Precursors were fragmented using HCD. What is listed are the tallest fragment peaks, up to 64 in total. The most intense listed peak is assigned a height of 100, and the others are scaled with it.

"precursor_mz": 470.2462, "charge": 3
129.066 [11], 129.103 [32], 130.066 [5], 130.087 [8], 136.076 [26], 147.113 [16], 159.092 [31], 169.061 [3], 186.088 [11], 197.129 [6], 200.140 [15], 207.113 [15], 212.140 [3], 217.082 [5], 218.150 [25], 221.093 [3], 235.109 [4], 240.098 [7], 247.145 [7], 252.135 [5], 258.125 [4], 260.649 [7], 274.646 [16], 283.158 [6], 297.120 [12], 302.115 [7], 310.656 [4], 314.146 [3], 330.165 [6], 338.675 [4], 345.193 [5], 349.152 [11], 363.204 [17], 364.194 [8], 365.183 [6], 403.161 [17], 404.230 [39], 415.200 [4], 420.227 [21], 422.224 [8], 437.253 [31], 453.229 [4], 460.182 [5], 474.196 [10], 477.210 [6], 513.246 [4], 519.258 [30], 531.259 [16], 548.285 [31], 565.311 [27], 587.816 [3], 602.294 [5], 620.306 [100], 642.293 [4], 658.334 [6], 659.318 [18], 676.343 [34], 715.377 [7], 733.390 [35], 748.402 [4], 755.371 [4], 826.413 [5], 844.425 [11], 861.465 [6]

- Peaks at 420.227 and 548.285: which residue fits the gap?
  Between the peaks lies a gap of 128.058, matching glutamine (Q), for which the residue mass is 128.059.

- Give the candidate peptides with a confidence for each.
  KAYGQQLTDWAK
How sure: 99%

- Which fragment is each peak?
  y1-H2O 129.103
y1-NH3 130.087
imm Y 136.076
y1 147.113
imm W 159.092
internal GQ 186.088
b2 200.140
internal AY-CO 207.113
internal TD 217.082
y2 218.150
internal YG 221.093
internal AY 235.109
internal WA 258.125
b5 2+ 274.646
internal DW 302.115
y5 2+ 310.656
internal GQQ 314.146
b6-NH3 2+ 330.165
b6 2+ 338.675
b3-H2O 345.193
internal YGQ 349.152
b3 363.204
internal TDW 403.161
y3 404.230
b4 420.227
y7-H2O 2+ 422.224
internal YGQQ 477.210
y4 519.258
b5-NH3 531.259
b5 548.285
y5-H2O 602.294
y5 620.306
b6-H2O 658.334
b6-NH3 659.318
b6 676.343
y6-H2O 715.377
y6 733.390
y7-NH3 844.425

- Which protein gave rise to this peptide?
  Protein kinase C and casein kinase substrate in neurons protein 1 (PACSIN1, Q9BY11), residues 54 to 65.

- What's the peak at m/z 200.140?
  The peak at m/z 200.140 is the ion b2, which here means the first 2 residues (KA), charge 1+.

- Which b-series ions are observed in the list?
  b2, b3, b4, b5 and b6.

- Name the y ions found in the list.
  y1, y2, y3, y4, y5 and y6.